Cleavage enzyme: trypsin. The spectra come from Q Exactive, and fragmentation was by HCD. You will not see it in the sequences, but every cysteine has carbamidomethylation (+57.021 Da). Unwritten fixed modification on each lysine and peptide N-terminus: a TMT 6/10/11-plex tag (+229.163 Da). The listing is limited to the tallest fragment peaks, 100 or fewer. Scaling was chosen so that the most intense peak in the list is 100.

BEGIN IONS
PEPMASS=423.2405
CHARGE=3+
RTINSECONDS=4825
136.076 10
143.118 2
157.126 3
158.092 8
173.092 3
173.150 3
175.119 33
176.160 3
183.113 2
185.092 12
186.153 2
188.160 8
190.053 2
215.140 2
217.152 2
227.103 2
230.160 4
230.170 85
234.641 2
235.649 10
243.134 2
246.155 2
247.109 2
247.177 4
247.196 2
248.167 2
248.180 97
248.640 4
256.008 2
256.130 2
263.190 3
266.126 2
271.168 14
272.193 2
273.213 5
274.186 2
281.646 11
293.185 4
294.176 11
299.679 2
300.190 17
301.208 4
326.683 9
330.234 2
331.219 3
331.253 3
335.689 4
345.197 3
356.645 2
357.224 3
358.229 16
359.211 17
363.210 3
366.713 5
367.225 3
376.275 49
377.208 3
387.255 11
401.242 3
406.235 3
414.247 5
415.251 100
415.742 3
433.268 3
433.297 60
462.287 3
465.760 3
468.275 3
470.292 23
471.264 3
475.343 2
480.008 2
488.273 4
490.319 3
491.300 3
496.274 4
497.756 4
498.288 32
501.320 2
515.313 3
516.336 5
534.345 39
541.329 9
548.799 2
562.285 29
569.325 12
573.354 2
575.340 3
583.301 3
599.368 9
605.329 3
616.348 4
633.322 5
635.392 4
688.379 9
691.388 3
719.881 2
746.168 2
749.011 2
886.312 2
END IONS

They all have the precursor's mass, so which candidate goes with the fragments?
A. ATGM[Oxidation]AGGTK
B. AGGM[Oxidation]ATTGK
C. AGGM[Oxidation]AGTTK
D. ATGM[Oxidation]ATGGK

B = AGGM[Oxidation]ATTGK. b and y ions that find a matching peak: 3 for A, 10 for B, 7 for C and 5 for D.

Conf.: 99%
Fragment matches: 415.25 b3, 230.17 whole tag, 433.30 y2, 376.28 y1, 534.35 y3, 498.29 b4-CH4SO, 562.29 b4, 358.23 b2, 569.33 b5-CH4SO, 387.26 a3, 273.21 a1, 516.34 y3-H2O, 633.32 b5, 635.39 y4, 301.21 b1, 605.33 a5, 330.23 a2, 217.15 y2++